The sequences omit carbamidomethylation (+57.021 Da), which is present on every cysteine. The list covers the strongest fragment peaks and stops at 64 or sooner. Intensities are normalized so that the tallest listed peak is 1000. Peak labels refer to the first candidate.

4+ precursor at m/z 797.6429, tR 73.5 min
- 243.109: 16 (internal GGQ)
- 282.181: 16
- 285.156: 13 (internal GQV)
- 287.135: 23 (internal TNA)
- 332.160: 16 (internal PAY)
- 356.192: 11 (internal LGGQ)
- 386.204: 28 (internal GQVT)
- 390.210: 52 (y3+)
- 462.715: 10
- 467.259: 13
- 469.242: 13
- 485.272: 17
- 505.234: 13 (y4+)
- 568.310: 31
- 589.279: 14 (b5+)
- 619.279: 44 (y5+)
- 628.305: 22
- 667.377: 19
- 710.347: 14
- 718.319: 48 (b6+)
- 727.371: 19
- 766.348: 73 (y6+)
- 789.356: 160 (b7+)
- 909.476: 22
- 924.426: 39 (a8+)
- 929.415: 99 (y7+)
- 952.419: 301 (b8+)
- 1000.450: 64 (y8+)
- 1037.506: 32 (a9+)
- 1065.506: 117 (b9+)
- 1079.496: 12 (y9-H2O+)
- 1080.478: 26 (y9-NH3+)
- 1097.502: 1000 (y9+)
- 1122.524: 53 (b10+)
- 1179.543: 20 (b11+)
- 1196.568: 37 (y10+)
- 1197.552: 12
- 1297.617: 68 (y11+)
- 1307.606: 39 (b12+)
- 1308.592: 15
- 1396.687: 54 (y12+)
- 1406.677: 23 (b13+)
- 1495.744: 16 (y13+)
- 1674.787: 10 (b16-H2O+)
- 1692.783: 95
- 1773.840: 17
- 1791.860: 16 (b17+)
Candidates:
  MRETAEAYLGGQVTNAVVTVPAYFNDSQR (confidence 0.99)
Modified residues: none
Elemental formula: C138H215N39O46S
Share of listed intensity explained: 88%
Bond coverage: 20 of 28
Source protein: Heat shock protein 70 (SMACR_08900, A0A8S8ZGZ7)
Protein's organism: Sordaria macrospora
Precursor neutral mass: 3186.542 Da
Residues the ladder does not order: M1-A5, T14-A16, S27-R29

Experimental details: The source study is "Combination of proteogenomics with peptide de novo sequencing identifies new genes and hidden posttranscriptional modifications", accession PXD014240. The sample analysed here came from Sordaria macrospora. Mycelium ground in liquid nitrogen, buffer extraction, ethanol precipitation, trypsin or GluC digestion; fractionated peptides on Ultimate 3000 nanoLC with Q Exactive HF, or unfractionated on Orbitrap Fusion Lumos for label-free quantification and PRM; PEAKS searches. Experimental condition: strain: R19027 (wild type); genotype: wild type; genome: PRJNA391581; material: mycelium; time: 7 days; medium: BMM liquid medium; method: trypsin digestion, pH 8. Cleavage enzyme: trypsin.